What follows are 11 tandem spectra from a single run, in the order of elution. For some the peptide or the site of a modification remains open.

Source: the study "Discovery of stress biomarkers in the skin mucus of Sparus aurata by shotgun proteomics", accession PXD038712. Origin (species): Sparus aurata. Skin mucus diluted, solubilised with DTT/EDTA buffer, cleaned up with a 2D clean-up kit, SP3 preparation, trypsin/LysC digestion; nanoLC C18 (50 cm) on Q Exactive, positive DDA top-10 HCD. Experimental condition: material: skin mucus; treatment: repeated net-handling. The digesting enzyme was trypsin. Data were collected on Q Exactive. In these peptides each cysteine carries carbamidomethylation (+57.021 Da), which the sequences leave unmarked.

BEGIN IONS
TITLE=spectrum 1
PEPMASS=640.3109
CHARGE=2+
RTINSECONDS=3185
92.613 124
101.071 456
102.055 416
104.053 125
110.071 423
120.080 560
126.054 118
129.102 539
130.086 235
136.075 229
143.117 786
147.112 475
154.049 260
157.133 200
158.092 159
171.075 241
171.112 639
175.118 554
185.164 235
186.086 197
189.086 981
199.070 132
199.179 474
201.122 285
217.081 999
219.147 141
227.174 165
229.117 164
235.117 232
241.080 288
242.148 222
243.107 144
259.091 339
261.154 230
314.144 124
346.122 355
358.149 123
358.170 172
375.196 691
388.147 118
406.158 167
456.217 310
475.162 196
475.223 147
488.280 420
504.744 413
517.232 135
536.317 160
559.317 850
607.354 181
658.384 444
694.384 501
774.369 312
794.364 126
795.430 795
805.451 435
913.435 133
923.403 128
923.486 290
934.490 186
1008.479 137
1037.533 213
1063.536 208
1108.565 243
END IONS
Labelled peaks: 102.055 is imm. E, 120.080 is imm. F, 129.102 is y1-H2O, 130.086 is y1-NH3, 147.112 is y1, 189.086 is a2, 199.070 is b2-H2O, 217.081 is b2, 261.154 is y2, 346.122 is b3, 358.170 is y3-NH3, 375.196 is y3, 388.147 is EEF-H2O internal, 406.158 is EEF internal, 475.162 is b4, 488.280 is y4, 559.317 is y5, 658.384 is y6, 805.451 is y7, 934.490 is y8, 1063.536 is y9
Proposed peptide: SEEEFVAINNK
Confidence: very strong, 99%

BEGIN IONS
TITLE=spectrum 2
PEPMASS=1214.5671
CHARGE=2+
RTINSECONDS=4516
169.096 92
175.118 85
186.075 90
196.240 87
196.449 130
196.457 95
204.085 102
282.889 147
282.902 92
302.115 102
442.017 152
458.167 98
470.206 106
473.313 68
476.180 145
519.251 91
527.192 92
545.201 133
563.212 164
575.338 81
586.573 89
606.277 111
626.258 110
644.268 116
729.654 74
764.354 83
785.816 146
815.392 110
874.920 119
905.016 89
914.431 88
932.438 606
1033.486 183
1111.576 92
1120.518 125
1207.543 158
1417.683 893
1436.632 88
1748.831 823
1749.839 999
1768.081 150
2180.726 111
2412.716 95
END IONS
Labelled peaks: 169.096 is PA internal, 302.115 is b3-H2O, 476.180 is b5-H2O, 519.251 is y7, 563.212 is b6-H2O, 606.277 is y8, 764.354 is y10, 874.920 is y20²⁺, 914.431 is y12-H2O, 932.438 is y12, 1033.486 is y13, 1120.518 is y14, 1207.543 is y15, 1417.683 is y17, 1748.831 is y20, 1749.839 is y20 M+1
Proposed peptide: STMSSSVPAYPLSSTPAASSGGSGGGK
Confidence: strong, 90%

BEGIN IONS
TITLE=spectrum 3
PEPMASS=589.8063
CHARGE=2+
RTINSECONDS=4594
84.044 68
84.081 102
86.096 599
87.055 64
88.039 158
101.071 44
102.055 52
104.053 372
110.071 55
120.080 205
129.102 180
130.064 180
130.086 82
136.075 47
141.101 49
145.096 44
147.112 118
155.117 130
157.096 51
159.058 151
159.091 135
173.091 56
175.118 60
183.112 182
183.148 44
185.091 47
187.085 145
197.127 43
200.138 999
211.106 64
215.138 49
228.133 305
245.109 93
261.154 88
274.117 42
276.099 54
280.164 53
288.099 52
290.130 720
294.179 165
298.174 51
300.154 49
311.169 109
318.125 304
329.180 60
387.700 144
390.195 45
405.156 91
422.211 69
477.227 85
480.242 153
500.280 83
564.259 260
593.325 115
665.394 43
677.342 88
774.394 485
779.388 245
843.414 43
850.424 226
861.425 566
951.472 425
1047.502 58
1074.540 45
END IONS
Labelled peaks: 84.044 is imm. E-H2O, 84.081 is imm. K-NH3, 86.096 is imm. L/I, 87.055 is a1, 102.055 is imm. E, 120.080 is imm. F, 129.102 is y1-H2O, 130.086 is y1-NH3, 147.112 is y1, 200.138 is a2, 211.106 is b2-NH3, 228.133 is b2, 294.179 is y2, 300.154 is GEL internal, 311.169 is b3-H2O, 329.180 is b3, 390.195 is y7²⁺, 480.242 is y4, 593.325 is y5, 779.388 is y7, 850.424 is y8, 951.472 is y9
Proposed peptide: NLTAGELGEFK
Confidence: very strong, 99%

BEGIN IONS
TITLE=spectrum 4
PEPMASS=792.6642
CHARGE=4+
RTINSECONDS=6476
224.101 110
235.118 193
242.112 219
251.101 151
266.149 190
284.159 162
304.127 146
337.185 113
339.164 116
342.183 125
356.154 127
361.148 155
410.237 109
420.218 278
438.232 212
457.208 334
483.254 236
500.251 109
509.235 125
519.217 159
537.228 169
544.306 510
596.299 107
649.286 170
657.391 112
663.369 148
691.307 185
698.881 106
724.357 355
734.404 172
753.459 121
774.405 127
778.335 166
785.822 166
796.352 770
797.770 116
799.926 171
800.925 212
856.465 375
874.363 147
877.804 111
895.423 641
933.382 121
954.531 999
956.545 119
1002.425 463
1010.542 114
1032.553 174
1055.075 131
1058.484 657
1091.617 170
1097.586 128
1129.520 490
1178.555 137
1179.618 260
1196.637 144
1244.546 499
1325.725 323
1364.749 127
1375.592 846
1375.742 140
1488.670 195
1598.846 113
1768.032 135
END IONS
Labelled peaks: 224.101 is PGS-H2O internal, 242.112 is PGS internal, 251.101 is b2, 266.149 is SPV-H2O internal, 284.159 is SPV internal, 339.164 is PGSP internal, 361.148 is b3-H2O, 438.232 is PGSPV internal, 483.254 is PVSAQ internal, 509.235 is a5, 519.217 is b5-H2O, 537.228 is b5, 544.306 is y6, 657.391 is y7, 663.369 is y13²⁺, 691.307 is b7, 698.881 is y14²⁺, 734.404 is y15²⁺, 778.335 is b8, 799.926 is y16²⁺, 856.465 is y17²⁺, 877.804 is y27³⁺, 954.531 is y19²⁺, 1091.617 is y11, 1097.586 is y22²⁺, 1325.725 is y13, 1598.846 is y16
Proposed peptide: YSQSAPGSPVSAQPVIMAAPHHPSILPSGVGK
Confidence: strong, 90%

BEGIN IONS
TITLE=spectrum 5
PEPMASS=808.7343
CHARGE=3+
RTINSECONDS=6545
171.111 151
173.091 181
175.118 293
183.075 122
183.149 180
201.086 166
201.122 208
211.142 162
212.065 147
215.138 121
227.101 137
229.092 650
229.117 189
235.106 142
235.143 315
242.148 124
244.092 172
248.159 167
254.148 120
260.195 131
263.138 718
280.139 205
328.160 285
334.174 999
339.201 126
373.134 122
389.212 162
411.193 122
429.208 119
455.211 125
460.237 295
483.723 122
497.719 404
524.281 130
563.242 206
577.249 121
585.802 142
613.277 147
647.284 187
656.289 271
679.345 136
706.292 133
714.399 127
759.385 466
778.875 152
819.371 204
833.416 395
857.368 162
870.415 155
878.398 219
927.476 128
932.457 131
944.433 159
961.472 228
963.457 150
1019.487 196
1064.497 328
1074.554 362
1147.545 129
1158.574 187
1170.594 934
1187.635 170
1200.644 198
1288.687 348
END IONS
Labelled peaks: 173.091 is y3-H2O²⁺, 248.159 is y2, 280.139 is b3, 339.201 is IQP internal, 460.237 is y4, 497.719 is b9²⁺, 563.242 is b10²⁺, 613.277 is PTTPDT internal, 647.284 is b12-H2O²⁺, 656.289 is b12²⁺, 759.385 is y7, 857.368 is b8, 870.415 is y8-NH3, 932.457 is b17²⁺, 1064.497 is y19-NH3²⁺, 1200.644 is y11
Proposed peptide: AAHYEIGDHMVSLIQPTTPDTK
Confidence: strong, 90%
Probably co-isolated: NNVTLLQGCIDQLK (2+, m/z 808.43): 229.092 is b2, 260.195 is y2, 328.160 is b3, 429.208 is b4, 833.416 is y7, 961.472 is y8, 1074.554 is y9, 1187.635 is y10, 1288.687 is y11

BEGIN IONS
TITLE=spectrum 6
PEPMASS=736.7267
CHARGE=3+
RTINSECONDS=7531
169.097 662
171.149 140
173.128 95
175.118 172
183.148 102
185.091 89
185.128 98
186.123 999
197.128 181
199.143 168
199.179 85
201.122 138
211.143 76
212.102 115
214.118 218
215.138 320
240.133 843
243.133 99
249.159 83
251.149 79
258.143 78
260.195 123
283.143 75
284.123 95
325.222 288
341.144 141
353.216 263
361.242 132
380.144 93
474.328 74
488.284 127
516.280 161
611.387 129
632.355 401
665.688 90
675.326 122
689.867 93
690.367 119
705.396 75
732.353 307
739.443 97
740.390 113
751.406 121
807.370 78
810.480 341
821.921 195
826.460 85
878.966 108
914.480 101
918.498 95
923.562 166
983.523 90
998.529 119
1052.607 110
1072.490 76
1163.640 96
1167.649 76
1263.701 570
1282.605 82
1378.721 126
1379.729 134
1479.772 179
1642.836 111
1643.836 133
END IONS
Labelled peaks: 186.123 is a2, 214.118 is b2, 240.133 is PAA internal, 260.195 is y2, 341.144 is PNE internal, 353.216 is PAAL internal, 361.242 is y3, 380.144 is YTD internal, 474.328 is y4, 516.280 is PAALY internal, 611.387 is y5, 632.355 is y11²⁺, 665.688 is y18³⁺, 689.867 is y12²⁺, 690.367 is y12²⁺ M+1, 739.443 is y6, 740.390 is y13²⁺, 810.480 is y7, 821.921 is y14²⁺, 923.562 is y8, 1052.607 is y9, 1263.701 is y11, 1378.721 is y12, 1379.729 is y12 M+1, 1479.772 is y13, 1642.836 is y14, 1643.836 is y14 M+1
Proposed peptide: NVPAALYTDPNEIAQHLTLK
Confidence: very strong, 99%

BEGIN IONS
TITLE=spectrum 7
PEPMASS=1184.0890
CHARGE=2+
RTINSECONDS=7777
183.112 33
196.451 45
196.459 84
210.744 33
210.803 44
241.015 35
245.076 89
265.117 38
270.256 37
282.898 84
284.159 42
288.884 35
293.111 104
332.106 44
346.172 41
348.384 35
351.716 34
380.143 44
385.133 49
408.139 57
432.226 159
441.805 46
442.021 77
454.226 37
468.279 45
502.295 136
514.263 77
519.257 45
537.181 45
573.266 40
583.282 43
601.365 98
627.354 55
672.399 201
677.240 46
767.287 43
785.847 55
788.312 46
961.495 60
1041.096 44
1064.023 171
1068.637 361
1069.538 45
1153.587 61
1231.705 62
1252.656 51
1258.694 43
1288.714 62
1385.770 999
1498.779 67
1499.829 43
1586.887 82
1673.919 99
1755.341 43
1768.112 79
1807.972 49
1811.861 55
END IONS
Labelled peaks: 245.076 is ED internal, 265.117 is a2, 284.159 is PVS internal, 293.111 is b2, 332.106 is DES internal, 380.143 is a3, 408.139 is b3, 468.279 is PVSIA internal, 502.295 is y5, 514.263 is PGYPV internal, 537.181 is b4, 601.365 is y6, 672.399 is y7, 677.240 is b6-H2O, 1068.637 is y11, 1231.705 is y12, 1288.714 is y13, 1385.770 is y14
Proposed peptide: YEDESASSLPGYPVSIAVGNAIK
Confidence: strong, 90%

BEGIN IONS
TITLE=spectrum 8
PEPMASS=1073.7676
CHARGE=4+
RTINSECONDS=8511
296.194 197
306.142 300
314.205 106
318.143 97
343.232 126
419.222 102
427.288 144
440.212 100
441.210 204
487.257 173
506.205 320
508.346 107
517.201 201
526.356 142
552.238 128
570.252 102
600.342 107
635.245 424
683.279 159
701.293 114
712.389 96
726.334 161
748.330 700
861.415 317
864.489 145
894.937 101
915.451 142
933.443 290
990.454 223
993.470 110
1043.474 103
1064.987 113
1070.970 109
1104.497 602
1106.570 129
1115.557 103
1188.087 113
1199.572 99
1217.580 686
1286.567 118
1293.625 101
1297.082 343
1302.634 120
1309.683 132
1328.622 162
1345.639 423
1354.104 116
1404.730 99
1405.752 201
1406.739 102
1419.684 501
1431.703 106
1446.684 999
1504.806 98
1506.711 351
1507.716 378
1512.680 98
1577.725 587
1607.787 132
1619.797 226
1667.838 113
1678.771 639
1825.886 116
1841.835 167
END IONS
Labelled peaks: 419.222 is y4, 726.334 is y7, 864.489 is b8, 1297.082 is y25²⁺, 1309.683 is b12, 1354.104 is y26²⁺, 1405.752 is b13-NH3
Proposed peptide: VIHSILNSPYANLYNPENIYLSEHGGGAGNNWASGYSQGK
Confidence: weak, 60%

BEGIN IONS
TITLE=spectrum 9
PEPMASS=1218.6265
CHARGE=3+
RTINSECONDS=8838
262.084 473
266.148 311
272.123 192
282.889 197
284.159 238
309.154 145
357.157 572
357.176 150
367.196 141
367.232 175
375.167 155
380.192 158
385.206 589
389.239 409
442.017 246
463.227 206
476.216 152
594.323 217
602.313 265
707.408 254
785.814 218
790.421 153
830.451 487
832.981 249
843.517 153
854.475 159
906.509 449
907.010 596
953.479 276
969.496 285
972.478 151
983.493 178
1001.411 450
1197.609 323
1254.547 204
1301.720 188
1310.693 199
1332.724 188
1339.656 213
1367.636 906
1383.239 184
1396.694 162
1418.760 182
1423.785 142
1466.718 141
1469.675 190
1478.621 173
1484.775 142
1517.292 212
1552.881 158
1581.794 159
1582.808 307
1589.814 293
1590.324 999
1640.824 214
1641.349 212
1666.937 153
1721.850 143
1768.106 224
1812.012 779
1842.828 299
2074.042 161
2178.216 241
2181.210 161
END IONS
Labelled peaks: 309.154 is PPN internal, 357.157 is b3-H2O, 367.232 is PGVI internal, 375.167 is b3, 380.192 is PPNA internal, 389.239 is y3, 476.216 is b4, 594.323 is PPNATL internal, 843.517 is y7, 906.509 is y16²⁺, 907.010 is y16²⁺ M+1, 1339.656 is b26-H2O²⁺, 1589.814 is y30²⁺, 1590.324 is y30²⁺ M+1, 1812.012 is y16, 1842.828 is b18, 2178.216 is y20
Proposed peptide: ITCTPDMAYGATGHPGVIPPNATLIFDVELLKIE
Confidence: weak, 60%

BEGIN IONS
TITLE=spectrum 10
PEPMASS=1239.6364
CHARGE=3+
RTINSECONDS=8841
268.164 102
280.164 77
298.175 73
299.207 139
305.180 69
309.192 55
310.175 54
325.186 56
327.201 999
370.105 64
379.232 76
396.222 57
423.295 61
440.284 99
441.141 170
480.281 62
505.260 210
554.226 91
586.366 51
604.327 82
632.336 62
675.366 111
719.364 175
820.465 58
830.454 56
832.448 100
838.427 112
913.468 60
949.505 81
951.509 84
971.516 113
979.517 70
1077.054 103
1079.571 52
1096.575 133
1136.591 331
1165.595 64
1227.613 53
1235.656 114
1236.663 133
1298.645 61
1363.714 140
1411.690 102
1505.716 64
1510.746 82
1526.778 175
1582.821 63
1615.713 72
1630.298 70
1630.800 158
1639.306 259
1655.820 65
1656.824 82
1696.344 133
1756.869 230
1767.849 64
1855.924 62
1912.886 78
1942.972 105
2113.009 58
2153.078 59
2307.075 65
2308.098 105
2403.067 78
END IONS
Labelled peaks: 268.164 is LPG internal, 299.207 is a3, 309.192 is b3-H2O, 310.175 is b3-NH3, 325.186 is PGIG internal, 327.201 is b3, 396.222 is PGIGA internal, 423.295 is LVLP internal, 440.284 is b4, 632.336 is y6, 719.364 is y7, 832.448 is y8, 979.517 is y9, 1411.690 is y13, 1505.716 is y29²⁺, 1510.746 is y14, 1630.298 is y32-H2O²⁺, 1630.800 is y32-NH3²⁺, 1639.306 is y32²⁺, 1912.886 is y18, 2113.009 is y20, 2307.075 is y22
Proposed peptide: NLVLPGIGAFTIVDGHTVTGEDVGNNFFLSNNSIGK
Confidence: strong, 90%

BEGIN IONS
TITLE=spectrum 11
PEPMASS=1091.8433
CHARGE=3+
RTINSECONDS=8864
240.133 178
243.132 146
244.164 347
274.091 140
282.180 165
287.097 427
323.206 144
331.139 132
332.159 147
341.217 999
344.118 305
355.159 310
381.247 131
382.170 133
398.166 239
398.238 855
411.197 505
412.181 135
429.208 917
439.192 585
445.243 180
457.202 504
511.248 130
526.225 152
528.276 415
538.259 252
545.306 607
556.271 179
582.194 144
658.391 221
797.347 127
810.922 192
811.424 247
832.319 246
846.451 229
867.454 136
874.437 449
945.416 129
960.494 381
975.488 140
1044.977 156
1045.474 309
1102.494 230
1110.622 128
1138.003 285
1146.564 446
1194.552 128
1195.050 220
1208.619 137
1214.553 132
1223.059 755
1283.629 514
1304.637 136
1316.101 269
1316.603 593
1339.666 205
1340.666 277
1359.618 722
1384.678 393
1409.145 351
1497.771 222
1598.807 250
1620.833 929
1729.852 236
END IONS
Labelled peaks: 244.164 is y2, 287.097 is b4, 323.206 is y3-H2O, 331.139 is SWG internal, 341.217 is y3, 344.118 is b5, 398.238 is y4, 429.208 is a6, 439.192 is b6-H2O, 457.202 is b6, 528.276 is y5-NH3, 538.259 is b7-H2O, 545.306 is y5, 556.271 is b7, 658.391 is y6, 846.451 is y8, 960.494 is y9, 1044.977 is y18²⁺, 1045.474 is y18²⁺ M+1, 1102.494 is y19²⁺, 1138.003 is y20²⁺, 1146.564 is y10, 1194.552 is y21²⁺, 1195.050 is y21²⁺ M+1, 1223.059 is y22²⁺, 1283.629 is y11, 1316.101 is y23²⁺, 1316.603 is y23²⁺ M+1, 1359.618 is y24²⁺, 1384.678 is y12, 1409.145 is y25²⁺, 1497.771 is y13, 1598.807 is y14, 1729.852 is y15
Proposed peptide: GGGDGIVSWGLADDEDMTLTHWNGMIFGPPK
Confidence: strong, 90%